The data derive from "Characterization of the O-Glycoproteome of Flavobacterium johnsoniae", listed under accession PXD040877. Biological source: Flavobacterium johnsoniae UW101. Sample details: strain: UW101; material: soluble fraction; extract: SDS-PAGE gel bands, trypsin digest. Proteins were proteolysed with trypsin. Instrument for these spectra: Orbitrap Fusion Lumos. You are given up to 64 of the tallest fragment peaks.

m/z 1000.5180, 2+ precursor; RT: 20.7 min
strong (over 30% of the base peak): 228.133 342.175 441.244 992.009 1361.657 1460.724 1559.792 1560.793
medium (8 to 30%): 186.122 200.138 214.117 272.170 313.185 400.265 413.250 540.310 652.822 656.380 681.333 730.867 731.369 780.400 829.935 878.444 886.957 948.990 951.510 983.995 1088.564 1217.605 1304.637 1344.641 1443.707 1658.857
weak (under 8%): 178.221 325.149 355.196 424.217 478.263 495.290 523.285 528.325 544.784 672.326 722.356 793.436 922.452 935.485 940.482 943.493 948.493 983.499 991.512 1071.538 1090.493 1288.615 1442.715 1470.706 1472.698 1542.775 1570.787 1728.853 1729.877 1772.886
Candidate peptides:
- NLNVVVGSEH[Carbamidomethyl]THGAQKPR (35%)
- NLNVVVGSEHTH[Carbamidomethyl]GAQKPR (25%)
Observed mass: 1999.021 Da
Explained peaks, taking the likeliest candidate: 272.170 = y2 | 400.265 = y3 | 528.325 = y4 | 656.380 = y6 | 793.436 = y7 | 1088.564 = y9 | 544.784 = y9++ | 1217.605 = y10 | 1304.637 = y11 | 652.822 = y11++ | 1361.657 = y12 | 681.333 = y12++ | 1460.724 = y13 | 730.867 = y13++ | 1559.792 = y14 | 780.400 = y14++ | 1658.857 = y15 | 829.935 = y15++ | 886.957 = y16++ | 943.493 = y17++ | 228.133 = b2 | 342.175 = b3 | 441.244 = b4 | 540.310 = b5 | 1728.853 = b16 | 1071.538 = y9-NH3 | 672.326 = y12-H2O++ | 1442.715 = y13-H2O | 1443.707 = y13-NH3 | 722.356 = y13-NH3++ | 1542.775 = y14-NH3 | 878.444 = y16-NH3++ | 325.149 = b3-NH3 | 424.217 = b4-NH3 | 523.285 = b5-NH3 | 200.138 = a2 | 413.250 = a4 | 991.512 = parent-H2O++ | 992.009 = parent-NH3++ | 186.122 = internal NV-CO | 214.117 = internal NV | 313.185 = internal NVV | 731.369 = y13++ 13C | 1560.793 = y14 13C